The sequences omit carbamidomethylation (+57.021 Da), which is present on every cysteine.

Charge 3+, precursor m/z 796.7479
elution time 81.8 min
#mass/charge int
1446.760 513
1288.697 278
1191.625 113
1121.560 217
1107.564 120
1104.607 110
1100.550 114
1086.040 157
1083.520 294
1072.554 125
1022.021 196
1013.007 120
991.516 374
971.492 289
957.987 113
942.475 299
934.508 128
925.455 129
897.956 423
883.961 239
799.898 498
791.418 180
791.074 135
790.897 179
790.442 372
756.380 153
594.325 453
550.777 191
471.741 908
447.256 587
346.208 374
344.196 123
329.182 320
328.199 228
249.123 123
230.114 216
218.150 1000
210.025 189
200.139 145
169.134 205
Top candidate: RSERGQIDSAPSLGGSPVFTQAK [confident]
Formula: C101H166N32O35; Calculated mass: 2387.2193 Da; Mass error: +1.1 ppm; Explained intensity: 92%; Protein: Uncharacterized protein (LtaPh_2108900, A0A640KGJ5); Residues: 61-83; Organism: Leishmania tarentolae; Precursor neutral mass: 2387.222 Da; Residues the ladder does not order: R1-D8, S9-A10, P17-V18
Labelled peaks:
200.139 → y2-H2O
218.150 → y2
230.114 → int. TQ
249.123 → int. FT
328.199 → y3-H2O
329.182 → y3-NH3
344.196 → int. PVF
346.208 → y3
447.256 → y4
471.741 → b8++
550.777 → b10++
594.325 → y5
756.380 → b15++
790.442 → y7
790.897 → b16-H2O++
791.074 → precursor-NH3+++
799.898 → b16++
897.956 → b18++
925.455 → b8-NH3
934.508 → y9
942.475 → b8
971.492 → b19++
991.516 → y10
1013.007 → b20-H2O++
1022.021 → b20++
1072.554 → a10
1083.520 → b10-NH3
1086.040 → b21++
1100.550 → b10
1104.607 → y11
1107.564 → y22-H2O++
1121.560 → b22++
1191.625 → y12
1288.697 → y13
1446.760 → y15

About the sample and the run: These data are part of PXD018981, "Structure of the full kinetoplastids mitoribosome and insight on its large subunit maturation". The study's record names Leishmania tarentolae and Trypanosoma cruzi cruzi. Cleavage enzyme: trypsin. Spectra from Q Exactive, fragmentation method HCD.